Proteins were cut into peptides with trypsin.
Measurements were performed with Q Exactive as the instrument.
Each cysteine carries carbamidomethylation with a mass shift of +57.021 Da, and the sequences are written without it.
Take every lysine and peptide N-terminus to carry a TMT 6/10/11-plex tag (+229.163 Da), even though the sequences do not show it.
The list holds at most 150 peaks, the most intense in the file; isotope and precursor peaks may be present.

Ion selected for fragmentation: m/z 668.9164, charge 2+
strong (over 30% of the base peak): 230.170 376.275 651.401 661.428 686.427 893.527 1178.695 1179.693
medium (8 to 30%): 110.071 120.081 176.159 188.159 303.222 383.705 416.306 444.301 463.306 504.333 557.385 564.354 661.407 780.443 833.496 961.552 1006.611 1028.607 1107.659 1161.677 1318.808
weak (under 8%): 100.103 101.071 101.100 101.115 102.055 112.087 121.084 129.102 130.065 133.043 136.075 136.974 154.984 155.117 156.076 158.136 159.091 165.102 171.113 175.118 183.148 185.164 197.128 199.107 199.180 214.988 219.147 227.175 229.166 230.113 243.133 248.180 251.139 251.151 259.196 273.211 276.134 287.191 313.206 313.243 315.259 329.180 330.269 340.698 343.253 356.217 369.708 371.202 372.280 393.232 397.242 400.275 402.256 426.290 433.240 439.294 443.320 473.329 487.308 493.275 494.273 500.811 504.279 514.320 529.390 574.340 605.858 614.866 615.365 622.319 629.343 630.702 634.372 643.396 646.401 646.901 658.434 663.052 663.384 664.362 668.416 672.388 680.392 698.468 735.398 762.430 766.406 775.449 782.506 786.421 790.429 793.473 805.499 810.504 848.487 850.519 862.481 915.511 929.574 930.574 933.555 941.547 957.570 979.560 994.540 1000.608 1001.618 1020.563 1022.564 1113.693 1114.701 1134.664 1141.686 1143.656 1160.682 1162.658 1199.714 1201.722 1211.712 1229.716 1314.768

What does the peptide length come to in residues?
Residue count: 7.

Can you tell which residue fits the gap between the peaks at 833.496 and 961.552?
The observed gap, 128.056, agrees with the residue mass of glutamine (Q), 128.059.

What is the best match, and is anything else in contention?
1) TILEFQK | 99%

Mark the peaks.
y1 = 376.275, y2 = 504.333, y3 = 651.401, y4 = 780.443, y5 = 893.527, y6 = 1006.611, b2 = 444.301, b3 = 557.385, b4 = 686.427, b5 = 833.496, b6 = 961.552, y2-NH3 = 487.308, y3-NH3 = 634.372, y4-H2O = 762.430, b2-H2O = 426.290, a1 = 303.222, a2 = 416.306, a3 = 529.390, a4 = 658.434, a5 = 805.499, a6 = 933.555, int ILE = 356.217, Q immonium = 101.071, E immonium = 102.055, F immonium = 120.081, tag ion = 230.170, F immonium M+1 = 121.084

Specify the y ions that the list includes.
y1, y2, y3, y4, y5 and y6.

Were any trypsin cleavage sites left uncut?
Count: 0.